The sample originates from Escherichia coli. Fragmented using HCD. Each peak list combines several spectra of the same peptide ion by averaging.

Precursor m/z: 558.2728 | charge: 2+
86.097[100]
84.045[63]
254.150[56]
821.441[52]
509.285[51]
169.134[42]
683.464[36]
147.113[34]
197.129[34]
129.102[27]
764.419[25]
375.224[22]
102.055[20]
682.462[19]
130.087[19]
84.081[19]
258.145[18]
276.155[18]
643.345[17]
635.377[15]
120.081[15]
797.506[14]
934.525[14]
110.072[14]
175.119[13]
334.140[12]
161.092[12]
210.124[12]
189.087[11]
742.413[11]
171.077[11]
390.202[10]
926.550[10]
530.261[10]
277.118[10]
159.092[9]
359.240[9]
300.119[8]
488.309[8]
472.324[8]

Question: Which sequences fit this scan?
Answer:
#1 T(ph)LGEFIVEK | high

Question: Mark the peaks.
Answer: 86.097 [immonium L/I], 84.045 [immonium E-H2O], 254.150 [b3-H3PO4], 821.441 [y7], 509.285 [precursor-H3PO4^2], 147.113 [y1], 197.129 [b2-H3PO4], 129.102 [y1-H2O], 764.419 [y6], 375.224 [y3], 102.055 [immonium E], 130.087 [y1-NH3], 84.081 [immonium K-NH3], 258.145 [y2-H2O], 276.155 [y2], 643.345 [b6-H3PO4], 635.377 [y5], 120.081 [immonium F], 934.525 [y8], 334.140 [internal-GEF], 742.413 [b7-H3PO4], 390.202 [internal-EFI], 530.261 [b5-H3PO4], 277.118 [internal-EF], 488.309 [y4]

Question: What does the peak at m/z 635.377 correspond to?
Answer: The ion at m/z 635.377 is y5, corresponding to the last 5 residues (FIVEK), charge 1+.

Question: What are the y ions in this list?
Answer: y1, y2, y3, y4, y5, y6, y7 and y8.

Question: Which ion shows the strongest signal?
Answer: The peak at m/z 86.097 is the ion immonium L/I, which here means the immonium ion of leucine or isoleucine.

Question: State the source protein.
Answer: Fructose-1,6-bisphosphatase class 1 (fbp, P0A993), residues 3 to 11.